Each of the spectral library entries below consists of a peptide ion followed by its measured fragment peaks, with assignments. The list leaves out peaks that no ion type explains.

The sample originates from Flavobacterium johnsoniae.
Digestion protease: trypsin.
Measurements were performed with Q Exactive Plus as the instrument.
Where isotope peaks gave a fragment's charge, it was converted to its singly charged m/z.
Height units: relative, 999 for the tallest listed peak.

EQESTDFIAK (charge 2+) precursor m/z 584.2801
84.045 458 Imm-E-H2O
84.081 345 Imm-K-NH3
86.097 684 Imm-L/I
101.072 266 Imm-Q
102.055 664 a1
120.081 430 Imm-F
129.102 368 y1-H2O
130.086 392 y1-NH3
147.113 961 y1
218.150 542 y2
240.098 999 b2-H2O
241.080 194 b2-NH3
331.233 157 y3
478.302 483 y4
781.413 464 y7
892.436 184 y8-H2O
910.451 779 y8
Confidence in the match: high, 99%